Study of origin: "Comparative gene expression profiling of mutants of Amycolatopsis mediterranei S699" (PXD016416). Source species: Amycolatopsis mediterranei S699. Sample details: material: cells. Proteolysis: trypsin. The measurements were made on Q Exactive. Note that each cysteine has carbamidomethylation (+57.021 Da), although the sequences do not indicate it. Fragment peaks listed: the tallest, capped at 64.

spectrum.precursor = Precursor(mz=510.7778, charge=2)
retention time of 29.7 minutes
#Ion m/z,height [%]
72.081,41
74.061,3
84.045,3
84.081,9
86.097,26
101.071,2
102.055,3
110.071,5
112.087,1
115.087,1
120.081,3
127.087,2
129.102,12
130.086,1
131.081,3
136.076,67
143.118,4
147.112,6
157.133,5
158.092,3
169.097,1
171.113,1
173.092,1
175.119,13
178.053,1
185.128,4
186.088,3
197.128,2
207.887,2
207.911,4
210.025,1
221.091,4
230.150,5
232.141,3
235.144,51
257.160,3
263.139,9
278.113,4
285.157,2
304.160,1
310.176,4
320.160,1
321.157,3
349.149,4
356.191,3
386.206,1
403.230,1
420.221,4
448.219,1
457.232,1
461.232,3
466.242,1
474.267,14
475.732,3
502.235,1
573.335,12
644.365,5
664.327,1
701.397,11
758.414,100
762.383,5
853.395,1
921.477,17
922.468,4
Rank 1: VYGGAVAVER
Est. probability: 0.99
Elemental formula: C45H73N13O14 | Calculated monoisotopic mass: 1019.5400 Da | Error: +1.0 ppm | Cleavages seen: 8 of 9 | Observed mass: 1019.541 Da
Interpreted peaks:
| m/z | ion |
|---|---|
| 72.081 | imm V |
| 84.045 | imm E-H2O |
| 102.055 | imm E |
| 112.087 | imm R-NH3 |
| 136.076 | imm Y |
| 143.118 | int(AV-CO) |
| 158.092 | y1-NH3+ |
| 171.113 | int(AV) |
| 175.119 | y1+ |
| 186.088 | int(GGA) |
| 221.091 | int(YG) |
| 235.144 | a2+ |
| 263.139 | b2+ |
| 278.113 | int(YGG) |
| 285.157 | int(GGAV) |
| 304.160 | y2+ |
| 320.160 | b3+ |
| 349.149 | int(YGGA) |
| 386.206 | y3-NH3+ |
| 403.230 | y3+ |
| 420.221 | a5+ |
| 448.219 | b5+ |
| 474.267 | y4+ |
| 573.335 | y5+ |
| 701.397 | y7+ |
| 758.414 | y8+ |
| 921.477 | y9+ |